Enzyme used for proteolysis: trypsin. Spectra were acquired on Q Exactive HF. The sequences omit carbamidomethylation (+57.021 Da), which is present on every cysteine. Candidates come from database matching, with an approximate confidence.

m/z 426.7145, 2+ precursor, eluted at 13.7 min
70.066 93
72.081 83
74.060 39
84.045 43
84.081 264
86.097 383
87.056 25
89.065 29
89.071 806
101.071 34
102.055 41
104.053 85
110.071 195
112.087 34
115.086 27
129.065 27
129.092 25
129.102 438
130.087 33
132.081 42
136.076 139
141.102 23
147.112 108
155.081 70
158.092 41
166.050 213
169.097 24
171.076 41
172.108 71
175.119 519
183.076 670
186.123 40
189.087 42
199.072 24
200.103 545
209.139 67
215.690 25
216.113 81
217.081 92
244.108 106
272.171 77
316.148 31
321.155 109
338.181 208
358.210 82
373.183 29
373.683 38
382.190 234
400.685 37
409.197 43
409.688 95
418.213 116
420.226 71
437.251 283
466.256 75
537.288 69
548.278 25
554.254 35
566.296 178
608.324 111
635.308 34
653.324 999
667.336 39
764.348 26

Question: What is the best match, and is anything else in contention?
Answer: AQSEVYR
Confidence: 99%

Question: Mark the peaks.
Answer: V immonium 72.081; E-H2O immonium 84.045; Q immonium 101.071; E immonium 102.055; R-NH3 immonium 112.087; Y immonium 136.076; y1-NH3+ 158.092; a2+ 172.108; y1+ 175.119; b2-NH3+ 183.076; int(SE-CO) 189.087; int(SE-H2O) 199.072; b2+ 200.103; int(SE) 217.081; int(SEV) 316.148; y2-NH3+ 321.155; y2+ 338.181; y6-H2O++ 382.190; y3-NH3+ 420.226; y3+ 437.251; y4-H2O+ 548.278; y4+ 566.296; y5-H2O+ 635.308; y5+ 653.324

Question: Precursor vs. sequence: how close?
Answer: The error is +0.8 ppm, given a calculated m/z of 426.7141.

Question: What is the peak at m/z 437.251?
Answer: The ion y3+ gives the peak at m/z 437.251; it corresponds to the last 3 residues (VYR), charge 1+.

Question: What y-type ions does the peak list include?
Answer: y1, y2, y3, y4 and y5.

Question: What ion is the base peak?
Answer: Peak at m/z 653.324, assigned y5+: the last 5 residues (SEVYR), charge 1+.